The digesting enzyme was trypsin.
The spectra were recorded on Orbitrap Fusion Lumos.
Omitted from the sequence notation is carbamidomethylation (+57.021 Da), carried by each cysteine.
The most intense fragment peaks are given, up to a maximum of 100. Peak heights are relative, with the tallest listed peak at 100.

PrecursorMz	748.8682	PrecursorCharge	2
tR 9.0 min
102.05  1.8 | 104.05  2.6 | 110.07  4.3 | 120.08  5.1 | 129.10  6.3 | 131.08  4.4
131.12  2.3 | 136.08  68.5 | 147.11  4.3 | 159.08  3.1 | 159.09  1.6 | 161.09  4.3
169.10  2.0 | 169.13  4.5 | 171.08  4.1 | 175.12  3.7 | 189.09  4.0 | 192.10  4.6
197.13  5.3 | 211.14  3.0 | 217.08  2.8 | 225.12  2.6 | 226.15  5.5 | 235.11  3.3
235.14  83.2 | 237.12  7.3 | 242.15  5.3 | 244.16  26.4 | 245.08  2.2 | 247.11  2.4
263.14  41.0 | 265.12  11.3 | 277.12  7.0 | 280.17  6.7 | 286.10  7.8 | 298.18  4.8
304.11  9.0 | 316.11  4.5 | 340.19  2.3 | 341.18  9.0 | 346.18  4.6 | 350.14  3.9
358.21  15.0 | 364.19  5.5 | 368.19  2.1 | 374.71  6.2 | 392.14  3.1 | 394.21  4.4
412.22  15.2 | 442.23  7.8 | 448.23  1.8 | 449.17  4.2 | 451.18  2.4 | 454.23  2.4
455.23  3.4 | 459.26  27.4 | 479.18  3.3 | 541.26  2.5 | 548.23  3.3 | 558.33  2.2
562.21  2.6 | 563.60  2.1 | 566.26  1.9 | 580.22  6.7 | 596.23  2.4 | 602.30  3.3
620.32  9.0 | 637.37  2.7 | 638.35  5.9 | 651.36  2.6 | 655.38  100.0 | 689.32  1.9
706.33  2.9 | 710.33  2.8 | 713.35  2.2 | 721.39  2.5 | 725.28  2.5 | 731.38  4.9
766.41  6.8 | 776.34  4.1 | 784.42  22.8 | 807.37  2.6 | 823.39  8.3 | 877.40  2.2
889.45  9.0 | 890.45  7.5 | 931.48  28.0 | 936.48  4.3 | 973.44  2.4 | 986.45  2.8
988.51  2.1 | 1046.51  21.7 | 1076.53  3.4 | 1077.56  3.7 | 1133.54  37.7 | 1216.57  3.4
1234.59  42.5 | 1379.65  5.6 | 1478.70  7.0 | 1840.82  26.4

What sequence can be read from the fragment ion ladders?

Precursor: m/z 748.8682; charge: 2+; neutral mass: 1495.722 Da.

y ladder, starting at 19.018 for water plus a proton, read from the C-terminus:
y1 147.11: +128.09 = K
y2 244.16: +97.05 = P
y3 358.21: +114.05 = N
y4 459.26: +101.05 = T
y5 558.33: +99.07 = V
y6 655.38: +97.05 = P
y7 784.42: +129.04 = E
y8 931.48: +147.06 = F
y9 1046.51: +115.03 = D
y10 1133.54: +87.03 = S
y11 1234.59: +101.05 = T
Delta (MH+ - last y): 262.14 = a gap that could be V + Y

b series, N-terminal residue first, counted from a proton (1.007):
b2 263.14: +262.13 = a gap that could be V + Y
b3 364.19: +101.05 = T

So far the sequence reads <gap 262.13>TSDFEPVTNPK, with masses in place of the unread parts.

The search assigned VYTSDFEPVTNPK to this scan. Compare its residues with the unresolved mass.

- VY: calculated 262.132, observed 262.13
Its calculated mass is 1495.719 Da, and the precursor gives 1495.722.

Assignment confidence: 0.99
Peak annotations: 102.05 imm E, 120.08 imm F, 129.10 y1-H2O+, 136.08 imm Y, 147.11 y1+, 161.09 int. TS-CO, 169.13 int. PV-CO, 171.08 int. TS-H2O, 189.09 int. TS, 197.13 int. PV, 226.15 y2-H2O+, 235.14 a2+, 237.12 int. YT-CO, 244.16 y2+, 247.11 int. YT-H2O, 263.14 b2+, 265.12 int. YT, 277.12 int. FE, 280.17 int. PVT-H2O, 286.10 int. TSD-H2O, 298.18 int. PVT, 304.11 int. TSD, 341.18 y3-NH3+, 346.18 b3-H2O+, 350.14 int. SDF, 358.21 y3+, 364.19 b3+, 392.14 int. DFE, 412.22 int. PVTN, 442.23 y4-NH3+, 451.18 int. TSDF, 459.26 y4+, 548.23 b5-H2O+, 558.33 y5+, 637.37 y6-H2O+, 638.35 y6-NH3+, 655.38 y6+, 766.41 y7-H2O+, 784.42 y7+, 931.48 y8+, 1046.51 y9+, 1133.54 y10+, 1216.57 y11-H2O+, 1234.59 y11+, 1379.65 y12-H2O+